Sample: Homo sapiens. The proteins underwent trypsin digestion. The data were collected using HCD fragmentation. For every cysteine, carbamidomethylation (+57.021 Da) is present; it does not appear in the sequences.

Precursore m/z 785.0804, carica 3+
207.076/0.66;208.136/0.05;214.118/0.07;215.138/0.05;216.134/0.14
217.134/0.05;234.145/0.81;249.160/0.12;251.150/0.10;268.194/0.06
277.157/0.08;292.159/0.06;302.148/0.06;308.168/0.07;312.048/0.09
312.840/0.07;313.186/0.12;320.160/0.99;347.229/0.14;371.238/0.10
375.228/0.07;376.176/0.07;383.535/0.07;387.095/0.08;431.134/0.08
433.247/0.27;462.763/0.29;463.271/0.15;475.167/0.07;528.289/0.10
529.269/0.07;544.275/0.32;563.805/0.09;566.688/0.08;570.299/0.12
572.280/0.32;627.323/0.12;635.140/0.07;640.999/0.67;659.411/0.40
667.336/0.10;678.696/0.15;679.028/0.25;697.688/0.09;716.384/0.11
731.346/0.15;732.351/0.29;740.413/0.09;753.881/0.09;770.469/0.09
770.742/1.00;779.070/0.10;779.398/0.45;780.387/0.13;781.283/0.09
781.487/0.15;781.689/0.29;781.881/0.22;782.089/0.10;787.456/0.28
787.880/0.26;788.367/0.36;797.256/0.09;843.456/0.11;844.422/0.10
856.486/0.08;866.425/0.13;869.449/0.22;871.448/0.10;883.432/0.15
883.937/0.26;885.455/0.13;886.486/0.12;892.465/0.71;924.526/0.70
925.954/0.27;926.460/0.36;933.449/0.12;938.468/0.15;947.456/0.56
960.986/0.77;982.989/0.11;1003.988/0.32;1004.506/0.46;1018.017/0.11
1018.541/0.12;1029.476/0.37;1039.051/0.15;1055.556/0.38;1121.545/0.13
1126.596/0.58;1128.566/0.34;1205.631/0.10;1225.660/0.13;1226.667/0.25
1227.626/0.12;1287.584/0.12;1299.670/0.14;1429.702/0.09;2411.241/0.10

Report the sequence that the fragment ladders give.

Given a precursor m/z of 785.0804 and a charge of 3+, the neutral mass equals 2352.219 Da.

y series, reading in from the C-terminus, initial value water plus a proton (19.018):
y2 234.145: +215.127 = a gap that fits K + S (order open)
y3 347.229: +113.084 = L/I
y(n) 659.411: +312.182 = a gap (residues unknown)
y(n) 787.456: +128.045 = Q
y(n) 924.526: +137.070 = H
y(n) 1055.556: +131.030 = M
y(n) 1126.596: +71.040 = A
y(n) 1225.660: +99.064 = V
How far from the last y ion to MH+? 1127.57 = a gap (residues unknown)

Reading the b ions from the N-terminus, with a proton (1.007) as the start:
b1 207.076: +206.069 = Y with the terminal +43.01
b2 320.160: +113.084 = L/I
b3 433.247: +113.087 = L/I
b4 570.299: +137.052 = H
b5 627.323: +57.024 = G
b6 740.413: +113.090 = L/I
b7 869.449: +129.036 = E
b8 1029.476: +160.027 = C(+57.02)
b10 1227.626: +198.150 = tentatively V + V
b12 1429.702: +202.076 = a gap that fits A + M, or D + S, or T + T (order open)

Joining the ladders at b 1029.476 and y 1225.660: 99.10 = V

These singly charged ions give only part of the sequence: [+43.0058]-YLLHGLECVVAMHQ[312.182]L[215.127]. I and L are not distinguished.

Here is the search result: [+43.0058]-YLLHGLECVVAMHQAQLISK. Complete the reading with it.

Gap 312.182 -> AQL (312.180)
Gap 215.127 -> SK (215.127)
The whole peptide comes to 2352.208 Da, against 2352.219 measured.

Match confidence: high
Ion assignments: 320.160 b2; 234.145 y2; 960.986 y17++; 892.465 y16++; 924.526 y8; 640.999 y17+++; 207.076 b1; 1126.596 y10; 947.456 b16++; 779.398 p-NH3+++; 659.411 y6; 1055.556 y9; 1029.476 b8; 1128.566 b9; 1003.988 b17++; 462.763 y8++; 787.456 y7; 433.247 b3; 883.937 y16-NH3++; 679.028 y18+++ 13C; 869.449 b7; 938.468 b16-H2O++; 883.432 b15++; 678.696 y18+++; 216.134 y2-H2O; 347.229 y3; 1225.660 y11; 627.323 b5; 1227.626 b10; 313.186 internal AQL; 570.299 b4; 716.384 y19+++; 251.150 internal LH; 779.070 p-H2O+++; 528.289 y9++; 1429.702 b12; 740.413 b6; 563.805 y10++; 302.148 b2-H2O